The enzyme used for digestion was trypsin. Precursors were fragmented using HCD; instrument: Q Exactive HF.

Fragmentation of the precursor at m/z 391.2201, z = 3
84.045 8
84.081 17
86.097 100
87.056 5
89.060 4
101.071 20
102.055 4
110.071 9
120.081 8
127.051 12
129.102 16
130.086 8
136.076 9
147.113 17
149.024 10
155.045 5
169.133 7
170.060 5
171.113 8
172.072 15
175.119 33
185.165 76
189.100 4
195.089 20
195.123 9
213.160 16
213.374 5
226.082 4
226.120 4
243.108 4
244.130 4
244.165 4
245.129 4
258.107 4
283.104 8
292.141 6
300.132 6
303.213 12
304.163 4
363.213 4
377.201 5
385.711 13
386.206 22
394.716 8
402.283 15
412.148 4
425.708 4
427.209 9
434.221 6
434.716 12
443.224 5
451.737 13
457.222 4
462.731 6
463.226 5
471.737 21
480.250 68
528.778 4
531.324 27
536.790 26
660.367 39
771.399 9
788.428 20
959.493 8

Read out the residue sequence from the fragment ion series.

Neutral mass 1170.638 Da (precursor m/z 391.2201, 3+).

y ions, from the C-terminus, starting at water plus a proton (19.018):
y1 175.119: +156.101 = R
y2 303.213: +128.094 = K
y3 402.283: +99.070 = V
y4 531.324: +129.041 = E
y5 660.367: +129.043 = E
y6 788.428: +128.061 = Q
y8 959.493: +171.065 = a gap, perhaps G + N
The gap from the last y ion to the whole peptide (MH+) is 212.15, which corresponds to a gap, perhaps L/I + V

The steps fix <gap 212.15><gap 171.065>QEEVKR, where a mass stands for residues that they leave open.

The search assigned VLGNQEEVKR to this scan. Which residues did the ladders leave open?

212.15: VL, 212.152 by calculation
171.065: GN, 171.064 by calculation
Its calculated mass is 1170.636 Da, and the precursor gives 1170.638.

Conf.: confident, 99%
Peaks accounted for: 175.119 = y1 | 303.213 = y2 | 402.283 = y3 | 531.324 = y4 | 660.367 = y5 | 788.428 = y6 | 394.716 = y6++ | 451.737 = y7++ | 959.493 = y8 | 480.250 = y8++ | 536.790 = y9++ | 213.160 = b2 | 771.399 = y6-NH3 | 385.711 = y6-H2O++ | 386.206 = y6-NH3++ | 443.224 = y7-NH3++ | 471.737 = y8-NH3++ | 185.165 = a2 | 171.113 = int(LG) | 172.072 = int(GN) | 243.108 = int(NQ) | 258.107 = int(QE) | 300.132 = int(GNQ) | 84.045 = imm(E-H2O) | 84.081 = imm(K-NH3) | 86.097 = imm(L/I) | 87.056 = imm(N) | 101.071 = imm(Q) | 102.055 = imm(E)